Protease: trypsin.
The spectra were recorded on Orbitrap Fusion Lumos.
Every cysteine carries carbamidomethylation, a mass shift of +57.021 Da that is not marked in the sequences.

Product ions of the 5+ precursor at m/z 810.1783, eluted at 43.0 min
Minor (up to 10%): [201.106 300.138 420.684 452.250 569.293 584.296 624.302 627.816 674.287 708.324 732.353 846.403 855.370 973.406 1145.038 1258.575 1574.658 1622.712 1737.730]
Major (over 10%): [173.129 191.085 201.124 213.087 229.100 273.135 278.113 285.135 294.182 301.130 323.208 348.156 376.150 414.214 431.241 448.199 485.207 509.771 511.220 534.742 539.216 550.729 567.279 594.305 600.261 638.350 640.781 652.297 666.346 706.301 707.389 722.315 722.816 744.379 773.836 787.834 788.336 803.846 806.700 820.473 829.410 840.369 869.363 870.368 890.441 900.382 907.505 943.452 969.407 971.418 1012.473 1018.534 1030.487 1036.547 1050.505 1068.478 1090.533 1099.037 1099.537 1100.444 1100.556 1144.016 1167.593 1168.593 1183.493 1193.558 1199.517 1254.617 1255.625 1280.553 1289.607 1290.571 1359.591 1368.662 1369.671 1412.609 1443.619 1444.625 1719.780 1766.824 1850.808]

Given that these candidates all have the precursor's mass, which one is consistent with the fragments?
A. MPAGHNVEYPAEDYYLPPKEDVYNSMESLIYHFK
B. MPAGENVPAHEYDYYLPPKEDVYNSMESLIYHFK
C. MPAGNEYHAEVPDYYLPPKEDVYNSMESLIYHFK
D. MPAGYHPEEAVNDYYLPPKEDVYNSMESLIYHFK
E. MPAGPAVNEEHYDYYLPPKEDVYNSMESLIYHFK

The answer is C.

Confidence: 98%
Assignments: 294.182 [y2], 431.241 [y3], 594.305 [y4], 707.389 [y5], 820.473 [y6], 907.505 [y7], 1036.547 [y8], 1167.593 [y9], 584.296 [y9 2+], 1254.617 [y10], 627.816 [y10 2+], 1368.662 [y11], 1050.505 [y17 2+], 1099.037 [y18 2+], 229.100 [b2], 300.138 [b3], 1100.444 [b10], 550.729 [b10 2+], 1199.517 [b11], 600.261 [b11 2+], 706.301 [b13 2+], 1574.658 [b14], 787.834 [b14 2+], 1737.730 [b15], 869.363 [b15 2+], 1850.808 [b16], 1258.575 [b22 2+], 414.214 [y3-NH3], 1018.534 [y8-H2O], 509.771 [y8-H2O 2+], 1090.533 [y18-NH3 2+], 201.106 [a2], 1012.473 [precursor 4+], 173.129 [int. SL-CO], 201.124 [int. SL], 213.087 [int. PD], 273.135 [int. YH-CO], 278.113 [int. YN], 285.135 [int. HF], 301.130 [int. YH], 323.208 [int. PPK], 376.150 [int. PDY], 448.199 [int. YHF], 452.250 [int. PPKE], 539.216 [int. PDYY], 567.279 [int. PPKED], 569.293 [int. PKEDV], 652.297 [int. PDYYL], 666.346 [int. PPKEDV], 732.353 [int. PKEDVY], 788.336 [b14 2+ isotope], 1099.537 [y18 2+ isotope], 1168.593 [y9 isotope], 1255.625 [y10 isotope], 1369.671 [y11 isotope]